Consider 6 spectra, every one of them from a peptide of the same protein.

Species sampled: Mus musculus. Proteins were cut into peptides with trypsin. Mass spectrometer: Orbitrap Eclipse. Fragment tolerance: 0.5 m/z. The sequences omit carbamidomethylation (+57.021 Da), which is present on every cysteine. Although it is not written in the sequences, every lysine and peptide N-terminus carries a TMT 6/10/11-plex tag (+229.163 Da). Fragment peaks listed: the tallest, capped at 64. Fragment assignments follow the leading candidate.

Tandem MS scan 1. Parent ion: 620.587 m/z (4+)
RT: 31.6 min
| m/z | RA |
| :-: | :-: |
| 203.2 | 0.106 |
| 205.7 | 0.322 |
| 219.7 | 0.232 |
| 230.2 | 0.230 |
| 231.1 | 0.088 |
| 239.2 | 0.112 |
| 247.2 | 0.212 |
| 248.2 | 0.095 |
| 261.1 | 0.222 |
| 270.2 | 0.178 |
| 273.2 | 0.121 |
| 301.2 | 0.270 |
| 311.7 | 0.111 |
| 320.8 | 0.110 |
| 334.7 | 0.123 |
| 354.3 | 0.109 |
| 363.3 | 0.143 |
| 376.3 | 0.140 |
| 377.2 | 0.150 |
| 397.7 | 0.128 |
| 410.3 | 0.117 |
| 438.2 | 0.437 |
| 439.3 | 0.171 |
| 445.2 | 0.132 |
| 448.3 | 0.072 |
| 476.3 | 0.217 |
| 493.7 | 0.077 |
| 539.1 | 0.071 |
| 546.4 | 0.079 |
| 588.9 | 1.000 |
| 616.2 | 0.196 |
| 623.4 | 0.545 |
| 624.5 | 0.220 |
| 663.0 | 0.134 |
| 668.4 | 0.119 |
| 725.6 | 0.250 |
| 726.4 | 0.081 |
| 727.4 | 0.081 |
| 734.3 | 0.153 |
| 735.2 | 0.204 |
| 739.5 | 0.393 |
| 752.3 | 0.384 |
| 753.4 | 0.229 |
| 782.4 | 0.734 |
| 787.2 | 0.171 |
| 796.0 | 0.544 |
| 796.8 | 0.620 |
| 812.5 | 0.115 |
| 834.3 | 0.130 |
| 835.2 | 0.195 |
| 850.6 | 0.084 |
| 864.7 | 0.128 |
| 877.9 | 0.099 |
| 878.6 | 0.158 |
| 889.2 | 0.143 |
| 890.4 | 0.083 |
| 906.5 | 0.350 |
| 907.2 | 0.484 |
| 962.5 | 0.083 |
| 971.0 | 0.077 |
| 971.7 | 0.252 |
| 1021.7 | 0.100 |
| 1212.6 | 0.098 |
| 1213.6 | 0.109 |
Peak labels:
377.2,y3
476.3,y4
623.4,y5
752.3,y6
445.2,y7++
1212.6,y10
834.3,y14++
877.9,y15++
906.5,y16++
971.0,y17++
1021.7,y18++
301.2,b1
438.2,b2
219.7,b2++
270.2,b3++
668.4,b4
334.7,b4++
363.3,b5++
812.5,b6
739.5,b12++
493.7,b12+++
796.0,b13++
864.7,b14++
448.3,b7-H2O++
787.2,b13-H2O++
273.2,a1
410.3,a2
734.3,y6-H2O or y12++
616.2,precursor-H2O++++
439.3,b2 iso1
624.5,y5 iso1
753.4,y6 iso1
Suggested sequence: AHTEGSTVVRPLLHEFVSDR
Match confidence: 0.99
Close rivals: n/a

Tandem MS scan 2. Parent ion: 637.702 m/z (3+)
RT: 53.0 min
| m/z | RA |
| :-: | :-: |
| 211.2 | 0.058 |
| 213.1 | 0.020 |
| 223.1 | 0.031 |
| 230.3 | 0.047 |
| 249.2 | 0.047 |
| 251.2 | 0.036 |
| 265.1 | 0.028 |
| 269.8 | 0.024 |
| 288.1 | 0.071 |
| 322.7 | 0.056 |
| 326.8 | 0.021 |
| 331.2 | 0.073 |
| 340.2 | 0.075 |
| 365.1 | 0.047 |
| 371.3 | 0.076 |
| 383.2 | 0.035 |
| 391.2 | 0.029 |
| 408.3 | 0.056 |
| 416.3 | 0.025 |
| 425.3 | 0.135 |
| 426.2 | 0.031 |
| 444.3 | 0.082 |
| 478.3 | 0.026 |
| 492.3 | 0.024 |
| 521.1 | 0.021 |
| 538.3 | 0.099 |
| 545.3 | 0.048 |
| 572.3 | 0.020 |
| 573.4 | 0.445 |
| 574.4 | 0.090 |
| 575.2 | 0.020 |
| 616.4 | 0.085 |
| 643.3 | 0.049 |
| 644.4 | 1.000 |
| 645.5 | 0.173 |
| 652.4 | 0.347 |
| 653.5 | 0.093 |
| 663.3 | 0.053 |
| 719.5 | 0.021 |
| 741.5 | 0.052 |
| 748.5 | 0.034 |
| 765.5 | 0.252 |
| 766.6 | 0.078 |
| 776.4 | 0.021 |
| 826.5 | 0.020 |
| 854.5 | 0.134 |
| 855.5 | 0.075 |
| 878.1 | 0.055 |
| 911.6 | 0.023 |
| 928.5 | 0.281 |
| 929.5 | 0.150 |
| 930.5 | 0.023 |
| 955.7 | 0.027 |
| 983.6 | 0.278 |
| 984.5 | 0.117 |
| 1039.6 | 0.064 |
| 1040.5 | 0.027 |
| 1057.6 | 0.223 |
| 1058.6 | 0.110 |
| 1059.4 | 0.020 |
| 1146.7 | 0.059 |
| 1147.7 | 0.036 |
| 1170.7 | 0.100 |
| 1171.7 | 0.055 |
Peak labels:
425.3,y3
213.1,y3++
538.3,y4
269.8,y4++
652.4,y5
326.8,y5++
765.5,y6
928.5,y7
1057.6,y8
1170.7,y9
331.2,b1
444.3,b2
573.4,b3
644.4,b4
741.5,b5
854.5,b6
983.6,b7
492.3,b7++
1146.7,b8
408.3,y3-NH3
748.5,y6-NH3
1039.6,y8-H2O
416.3,a2
545.3,a3
616.4,a4
574.4,b3 iso1
645.5,b4 iso1
653.5,y5 iso1
766.6,y6 iso1
855.5,b6 iso1
929.5,y7 iso1
984.5,b7 iso1
1058.6,y8 iso1
1147.7,b8 iso1
1171.7,y9 iso1
Suggested sequence: TLEAPLEYINLHIR
Match confidence: 0.99
Close rivals: n/a

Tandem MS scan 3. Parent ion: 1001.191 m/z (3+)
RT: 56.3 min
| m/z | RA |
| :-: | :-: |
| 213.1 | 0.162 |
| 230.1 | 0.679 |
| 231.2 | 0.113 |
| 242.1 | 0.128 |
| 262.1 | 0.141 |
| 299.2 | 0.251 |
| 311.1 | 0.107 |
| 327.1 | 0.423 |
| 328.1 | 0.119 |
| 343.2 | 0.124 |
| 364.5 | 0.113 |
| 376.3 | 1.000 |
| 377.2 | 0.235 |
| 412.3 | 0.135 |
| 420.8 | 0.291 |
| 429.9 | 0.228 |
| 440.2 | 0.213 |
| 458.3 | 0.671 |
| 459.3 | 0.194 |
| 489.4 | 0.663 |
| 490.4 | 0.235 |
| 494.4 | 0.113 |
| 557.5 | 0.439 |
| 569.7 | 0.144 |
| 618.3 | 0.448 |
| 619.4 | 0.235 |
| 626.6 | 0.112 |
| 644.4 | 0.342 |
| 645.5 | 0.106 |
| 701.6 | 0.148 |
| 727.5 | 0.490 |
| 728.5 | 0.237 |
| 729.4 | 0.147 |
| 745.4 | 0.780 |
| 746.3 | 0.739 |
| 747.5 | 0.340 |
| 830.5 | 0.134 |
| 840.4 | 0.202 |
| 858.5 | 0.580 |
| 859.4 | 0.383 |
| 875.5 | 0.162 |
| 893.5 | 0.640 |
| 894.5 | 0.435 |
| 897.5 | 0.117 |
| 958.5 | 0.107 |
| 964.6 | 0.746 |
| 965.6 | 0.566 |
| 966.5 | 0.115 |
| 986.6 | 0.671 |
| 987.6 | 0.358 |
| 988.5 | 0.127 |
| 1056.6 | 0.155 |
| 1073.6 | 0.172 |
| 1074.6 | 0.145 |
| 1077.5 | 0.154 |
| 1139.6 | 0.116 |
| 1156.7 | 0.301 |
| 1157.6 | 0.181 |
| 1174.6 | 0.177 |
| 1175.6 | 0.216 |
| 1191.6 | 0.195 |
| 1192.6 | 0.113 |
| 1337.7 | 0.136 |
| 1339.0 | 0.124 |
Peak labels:
376.3,y1
489.4,y2
618.3,y3
893.5,y5
964.6,y6
1077.5,y7
1191.6,y8
343.2,b1
458.3,b2
557.5,b3
644.4,b4
745.4,b5
858.5,b6
429.9,b6++
986.6,b7
1073.6,b8
1174.6,b9
1337.7,b10
875.5,y5-H2O
727.5,b5-H2O
1056.6,b8-NH3
1156.7,b9-H2O
377.2,y1 iso1
459.3,b2 iso1
490.4,y2 iso1
619.4,y3 iso1
645.5,b4 iso1
859.4,b6 iso1
894.5,y5 iso1
965.6,y6 iso1
987.6,b7 iso1
1074.6,b8 iso1
Suggested sequence: LDVSTLQSTYM[Oxidation]NPDNLAFQEIK
Match confidence: 0.99
Close rivals: n/a

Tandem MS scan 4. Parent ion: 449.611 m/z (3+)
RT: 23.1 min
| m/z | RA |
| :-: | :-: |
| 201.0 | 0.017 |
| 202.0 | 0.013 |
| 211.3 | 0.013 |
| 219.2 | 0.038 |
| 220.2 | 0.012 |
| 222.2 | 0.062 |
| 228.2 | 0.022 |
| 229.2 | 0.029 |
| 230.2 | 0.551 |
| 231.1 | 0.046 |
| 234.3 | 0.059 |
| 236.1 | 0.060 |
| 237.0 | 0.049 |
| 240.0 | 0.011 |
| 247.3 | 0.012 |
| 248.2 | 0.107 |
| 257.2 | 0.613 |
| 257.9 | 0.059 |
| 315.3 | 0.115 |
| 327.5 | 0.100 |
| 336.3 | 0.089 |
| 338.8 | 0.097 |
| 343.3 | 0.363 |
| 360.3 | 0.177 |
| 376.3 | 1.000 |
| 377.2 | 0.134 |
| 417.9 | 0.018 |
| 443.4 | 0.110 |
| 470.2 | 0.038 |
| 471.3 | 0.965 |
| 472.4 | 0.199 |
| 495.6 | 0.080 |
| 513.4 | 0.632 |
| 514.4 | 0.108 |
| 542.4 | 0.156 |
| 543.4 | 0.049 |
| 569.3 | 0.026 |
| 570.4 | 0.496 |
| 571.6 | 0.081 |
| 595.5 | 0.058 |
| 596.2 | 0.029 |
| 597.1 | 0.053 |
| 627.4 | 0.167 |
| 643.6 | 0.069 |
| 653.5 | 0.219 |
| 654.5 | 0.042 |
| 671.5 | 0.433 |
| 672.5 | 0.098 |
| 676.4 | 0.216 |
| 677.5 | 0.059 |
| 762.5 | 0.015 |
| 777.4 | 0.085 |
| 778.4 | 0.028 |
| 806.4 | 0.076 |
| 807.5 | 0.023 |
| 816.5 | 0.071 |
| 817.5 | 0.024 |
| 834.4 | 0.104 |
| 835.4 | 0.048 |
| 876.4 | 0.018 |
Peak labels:
376.3,y1
513.4,y2
257.2,y2++
676.4,y3
338.8,y3++
777.4,y4
876.4,y5
343.3,b1
471.3,b2
570.4,b3
671.5,b4
336.3,b4++
834.4,b5
653.5,b4-H2O
816.5,b5-H2O
315.3,a1
443.4,a2
542.4,a3
377.2,y1 iso1
472.4,b2 iso1
514.4,y2 iso1
654.5,b4-H2O iso1
672.5,b4 iso1
677.5,y3 iso1
778.4,y4 iso1
835.4,b5 iso1
Suggested sequence: LQVTYHK
Match confidence: 0.99
Close rivals: n/a

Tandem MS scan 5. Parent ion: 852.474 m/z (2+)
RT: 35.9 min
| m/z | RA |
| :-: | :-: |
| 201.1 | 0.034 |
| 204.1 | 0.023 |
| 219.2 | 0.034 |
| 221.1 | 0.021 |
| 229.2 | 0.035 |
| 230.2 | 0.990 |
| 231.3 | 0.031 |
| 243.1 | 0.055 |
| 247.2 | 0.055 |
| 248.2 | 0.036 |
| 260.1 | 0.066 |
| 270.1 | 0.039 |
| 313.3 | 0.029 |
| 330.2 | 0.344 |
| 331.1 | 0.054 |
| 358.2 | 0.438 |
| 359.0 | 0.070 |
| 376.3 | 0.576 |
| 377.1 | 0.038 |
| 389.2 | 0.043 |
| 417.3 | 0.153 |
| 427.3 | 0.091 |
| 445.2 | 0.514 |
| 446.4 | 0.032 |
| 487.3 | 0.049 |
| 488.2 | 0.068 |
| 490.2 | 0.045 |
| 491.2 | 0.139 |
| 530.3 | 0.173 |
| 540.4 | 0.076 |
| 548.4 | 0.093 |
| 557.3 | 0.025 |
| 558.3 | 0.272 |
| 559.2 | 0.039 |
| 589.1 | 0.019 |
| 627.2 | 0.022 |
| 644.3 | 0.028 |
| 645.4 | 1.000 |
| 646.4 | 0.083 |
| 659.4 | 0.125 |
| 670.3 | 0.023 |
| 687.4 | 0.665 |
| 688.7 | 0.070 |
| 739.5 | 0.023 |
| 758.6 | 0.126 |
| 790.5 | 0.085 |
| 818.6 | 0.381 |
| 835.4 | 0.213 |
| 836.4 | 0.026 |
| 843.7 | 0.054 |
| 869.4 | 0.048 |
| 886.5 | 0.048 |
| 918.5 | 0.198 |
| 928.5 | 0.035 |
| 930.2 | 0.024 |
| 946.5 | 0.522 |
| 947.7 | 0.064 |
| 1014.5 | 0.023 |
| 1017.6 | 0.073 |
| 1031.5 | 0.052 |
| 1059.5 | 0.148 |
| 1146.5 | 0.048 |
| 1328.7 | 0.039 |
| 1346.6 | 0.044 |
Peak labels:
376.3,y1
491.2,y2
548.4,y3
645.4,y4
758.6,y5
886.5,y6
1017.6,y7
1146.5,y8
1346.6,y10
358.2,b1
445.2,b2
558.3,b3
687.4,b4
818.6,b5
946.5,b6
1059.5,b7
869.4,y6-NH3
427.3,b2-H2O
540.4,b3-H2O
670.3,b4-NH3
928.5,b6-H2O
330.2,a1
417.3,a2
659.4,a4
790.5,a5
918.5,a6
530.3,a3 or y3-H2O
359.0,b1 iso1
377.1,y1 iso1
446.4,b2 iso1
559.2,b3 iso1
646.4,y4 iso1
947.7,b6 iso1
Suggested sequence: QSIEMQLPGDK
Match confidence: 0.99
Close rivals: n/a

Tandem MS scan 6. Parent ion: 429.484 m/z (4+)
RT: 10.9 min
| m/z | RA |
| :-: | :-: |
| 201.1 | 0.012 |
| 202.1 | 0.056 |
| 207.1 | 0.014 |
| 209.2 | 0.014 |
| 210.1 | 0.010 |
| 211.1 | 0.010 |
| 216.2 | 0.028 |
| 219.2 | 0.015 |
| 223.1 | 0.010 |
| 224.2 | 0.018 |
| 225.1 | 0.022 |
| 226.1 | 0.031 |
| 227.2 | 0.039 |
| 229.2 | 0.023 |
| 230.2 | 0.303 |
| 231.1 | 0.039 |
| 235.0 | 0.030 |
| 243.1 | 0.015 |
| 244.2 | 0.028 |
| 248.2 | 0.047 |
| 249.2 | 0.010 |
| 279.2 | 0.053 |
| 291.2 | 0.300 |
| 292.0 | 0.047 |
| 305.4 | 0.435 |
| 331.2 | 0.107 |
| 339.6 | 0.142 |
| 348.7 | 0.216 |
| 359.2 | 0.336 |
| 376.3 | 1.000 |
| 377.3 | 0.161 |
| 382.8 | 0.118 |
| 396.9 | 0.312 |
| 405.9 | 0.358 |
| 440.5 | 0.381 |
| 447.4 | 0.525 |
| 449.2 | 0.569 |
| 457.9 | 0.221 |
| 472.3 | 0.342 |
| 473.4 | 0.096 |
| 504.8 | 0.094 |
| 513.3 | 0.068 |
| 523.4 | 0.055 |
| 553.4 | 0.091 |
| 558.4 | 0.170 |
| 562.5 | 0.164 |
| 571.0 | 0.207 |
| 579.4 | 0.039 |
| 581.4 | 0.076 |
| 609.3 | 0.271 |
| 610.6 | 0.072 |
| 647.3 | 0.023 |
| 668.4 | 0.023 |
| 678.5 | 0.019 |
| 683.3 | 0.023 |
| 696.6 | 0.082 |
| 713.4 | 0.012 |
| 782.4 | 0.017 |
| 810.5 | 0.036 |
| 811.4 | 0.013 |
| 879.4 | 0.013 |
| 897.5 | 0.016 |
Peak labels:
376.3,y1
447.4,y2
359.2,b1
472.3,b2
609.3,b3
305.4,b3++
348.7,b4++
810.5,b5
405.9,b5++
897.5,b6
449.2,b6++
513.3,b7++
571.0,b8++
558.4,y3-NH3
396.9,b5-H2O++
331.2,a1
581.4,a3
668.4,a4
377.3,y1 iso1
473.4,b2 iso1
811.4,b5 iso1
Suggested sequence: ELHSNSQDQAK
Match confidence: 0.99
Close rivals: n/a

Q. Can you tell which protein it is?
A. Sucrase-isomaltase, intestinal (Mgam, A0A571BF69).